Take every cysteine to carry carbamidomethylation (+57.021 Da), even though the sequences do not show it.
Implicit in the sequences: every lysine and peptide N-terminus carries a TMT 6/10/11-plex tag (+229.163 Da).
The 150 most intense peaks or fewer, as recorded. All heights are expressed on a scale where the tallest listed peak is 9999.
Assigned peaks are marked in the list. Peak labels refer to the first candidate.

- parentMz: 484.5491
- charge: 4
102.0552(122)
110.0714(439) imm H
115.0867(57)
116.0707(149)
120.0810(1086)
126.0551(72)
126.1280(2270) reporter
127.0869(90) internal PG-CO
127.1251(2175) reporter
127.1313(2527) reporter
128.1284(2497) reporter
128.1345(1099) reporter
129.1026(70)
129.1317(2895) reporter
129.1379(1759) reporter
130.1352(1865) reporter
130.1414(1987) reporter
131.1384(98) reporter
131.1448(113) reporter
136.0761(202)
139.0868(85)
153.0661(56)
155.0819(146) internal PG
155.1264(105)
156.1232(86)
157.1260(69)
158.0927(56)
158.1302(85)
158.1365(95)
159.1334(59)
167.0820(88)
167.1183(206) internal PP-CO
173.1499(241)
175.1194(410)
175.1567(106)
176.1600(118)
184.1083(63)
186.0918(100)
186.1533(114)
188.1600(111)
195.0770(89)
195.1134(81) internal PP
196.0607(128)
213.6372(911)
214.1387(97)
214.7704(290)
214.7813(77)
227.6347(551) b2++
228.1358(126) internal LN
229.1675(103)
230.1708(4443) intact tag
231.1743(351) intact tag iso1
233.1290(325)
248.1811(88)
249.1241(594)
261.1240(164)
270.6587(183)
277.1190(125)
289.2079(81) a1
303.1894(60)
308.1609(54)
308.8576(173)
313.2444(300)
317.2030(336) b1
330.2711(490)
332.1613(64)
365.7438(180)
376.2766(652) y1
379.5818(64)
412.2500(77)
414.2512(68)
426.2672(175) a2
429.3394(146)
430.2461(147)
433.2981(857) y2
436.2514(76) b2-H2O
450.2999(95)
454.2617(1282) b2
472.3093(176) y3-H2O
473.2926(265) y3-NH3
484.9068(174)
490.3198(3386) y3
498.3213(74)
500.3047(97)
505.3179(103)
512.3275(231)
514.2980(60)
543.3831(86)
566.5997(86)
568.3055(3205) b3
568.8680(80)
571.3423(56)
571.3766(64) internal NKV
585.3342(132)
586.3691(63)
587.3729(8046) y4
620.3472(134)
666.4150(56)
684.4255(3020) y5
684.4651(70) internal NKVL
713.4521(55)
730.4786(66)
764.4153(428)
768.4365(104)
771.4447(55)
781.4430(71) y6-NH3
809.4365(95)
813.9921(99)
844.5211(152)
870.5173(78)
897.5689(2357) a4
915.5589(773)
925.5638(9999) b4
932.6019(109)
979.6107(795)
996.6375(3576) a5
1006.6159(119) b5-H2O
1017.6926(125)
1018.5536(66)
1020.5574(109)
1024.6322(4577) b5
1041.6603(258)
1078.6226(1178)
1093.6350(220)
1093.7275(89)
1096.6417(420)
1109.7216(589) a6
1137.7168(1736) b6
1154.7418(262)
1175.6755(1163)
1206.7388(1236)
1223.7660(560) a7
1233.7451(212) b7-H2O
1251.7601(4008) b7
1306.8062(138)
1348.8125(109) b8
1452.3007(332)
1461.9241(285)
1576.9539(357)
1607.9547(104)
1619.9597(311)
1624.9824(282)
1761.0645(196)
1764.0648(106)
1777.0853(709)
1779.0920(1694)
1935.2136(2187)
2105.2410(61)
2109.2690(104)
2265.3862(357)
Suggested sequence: SHNKVLNPPGGK, probability 0.99
Modifications: only the fixed ones
Mass error: +0.1 ppm
Matched intensity: 75%
Cleavages seen: 11 of 11
Source protein: Jupiter microtubule associated homolog 2 (JPT2, Q9H910)
Position in protein: 173-184
Order taken from the database: none

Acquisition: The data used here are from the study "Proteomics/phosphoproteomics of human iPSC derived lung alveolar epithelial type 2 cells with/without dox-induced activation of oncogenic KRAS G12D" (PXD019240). The sample was sourced from Homo sapiens. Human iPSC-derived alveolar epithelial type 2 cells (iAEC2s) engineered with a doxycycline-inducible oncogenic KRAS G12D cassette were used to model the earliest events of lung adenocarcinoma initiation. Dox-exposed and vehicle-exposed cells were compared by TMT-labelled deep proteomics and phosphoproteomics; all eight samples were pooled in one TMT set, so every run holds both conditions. The sample: strain: iPSC line with NKX2-1 GFP and SFTPC tdTomato reporters; material: iPSC-derived alveolar epithelial type 2 cells; genotype: doxycycline-inducible KRAS G12D in AAVS1; extract: whole proteome; tmt mix: doxycycline vs vehicle. Digest: trypsin. The instrument in this experiment was Q Exactive HF-X. Where isotope peaks gave a fragment's charge, it was converted to its singly charged m/z.